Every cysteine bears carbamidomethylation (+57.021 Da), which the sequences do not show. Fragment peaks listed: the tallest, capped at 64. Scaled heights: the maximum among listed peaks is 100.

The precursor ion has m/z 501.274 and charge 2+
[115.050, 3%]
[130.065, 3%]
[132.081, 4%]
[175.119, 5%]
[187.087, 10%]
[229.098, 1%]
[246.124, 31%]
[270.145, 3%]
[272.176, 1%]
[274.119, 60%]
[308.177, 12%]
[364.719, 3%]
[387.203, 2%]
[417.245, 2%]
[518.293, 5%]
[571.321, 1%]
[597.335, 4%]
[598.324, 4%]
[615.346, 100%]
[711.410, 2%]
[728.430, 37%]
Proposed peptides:
1. SWLPTLER, 99%
PTMs: none
Chemical formula: C46H72N12O13
Intensity explained: 91%
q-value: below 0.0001
Species: Ferrimicrobium acidiphilum
What each peak is: y5+ (615.346), b2+ (274.119), y6+ (728.430), a2+ (246.124), y5++ (308.177), y4+ (518.293), y1+ (175.119), y5-NH3+ (598.324), y5-H2O+ (597.335), y6++ (364.719), b3+ (387.203), y3+ (417.245), y6-NH3+ (711.410)

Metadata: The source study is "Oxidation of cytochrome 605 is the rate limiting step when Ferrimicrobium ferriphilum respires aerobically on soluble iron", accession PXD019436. The sample material stems from Ferrimicrobium acidiphilum DSM 19497. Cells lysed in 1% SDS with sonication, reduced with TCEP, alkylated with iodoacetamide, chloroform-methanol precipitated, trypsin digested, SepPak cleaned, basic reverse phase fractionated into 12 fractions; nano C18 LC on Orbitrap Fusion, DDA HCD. Recorded for this sample: strain: DSM 19497; material: cells. Protein cleavage by trypsin. These are HCD spectra acquired on Orbitrap Fusion.